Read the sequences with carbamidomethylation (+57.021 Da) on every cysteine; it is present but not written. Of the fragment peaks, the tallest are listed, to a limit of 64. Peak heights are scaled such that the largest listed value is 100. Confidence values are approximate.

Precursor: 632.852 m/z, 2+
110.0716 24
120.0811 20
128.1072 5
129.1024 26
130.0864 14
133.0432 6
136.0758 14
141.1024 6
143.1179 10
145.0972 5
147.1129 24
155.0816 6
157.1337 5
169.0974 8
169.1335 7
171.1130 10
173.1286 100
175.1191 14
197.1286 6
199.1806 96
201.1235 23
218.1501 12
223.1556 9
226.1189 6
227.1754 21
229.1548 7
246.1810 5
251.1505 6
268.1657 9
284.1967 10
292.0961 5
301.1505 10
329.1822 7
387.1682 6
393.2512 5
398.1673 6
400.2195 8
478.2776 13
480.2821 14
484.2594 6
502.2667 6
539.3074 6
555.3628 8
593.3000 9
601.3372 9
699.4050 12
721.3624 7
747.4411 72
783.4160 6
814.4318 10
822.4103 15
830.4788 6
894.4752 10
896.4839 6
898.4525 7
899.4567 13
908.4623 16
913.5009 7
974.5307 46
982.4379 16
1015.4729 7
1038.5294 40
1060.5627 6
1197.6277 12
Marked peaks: a(2) at 199.18, y(7) at 747.44, y(10)-64 at 974.53, y(10) at 1038.53, y(1)-18 at 129.10, y(1) at 147.11, b(2) at 227.18, Imm-F at 120.08, y(4) at 480.28, y(1)-17 at 130.09, b(3) at 284.20, y(8) at 894.48, internal PGL at 268.17, internal PGLSFV at 601.34, y(2)-17 at 229.15, y(8)-64 at 830.48, internal PGLSF at 502.27, internal GSM[Oxidation] at 292.10, y(3) at 393.25, y(2) at 246.18
Candidates:
* IIGSM[Oxidation]PGLSFVK	very high
Monoisotopic mass: 1263.6897 Da
Share of listed intensity explained: 47%
Cleavages seen: 8 of 11
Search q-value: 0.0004
Precursor neutral mass: 1263.689 Da
Order taken from the database: P6-L8

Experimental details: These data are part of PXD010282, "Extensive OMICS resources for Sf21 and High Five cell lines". Species in the dataset: Spodoptera frugiperda and Trichoplusia ni. The digest was prepared with trypsin. Charge deconvolution was applied to those fragments whose charge was readable.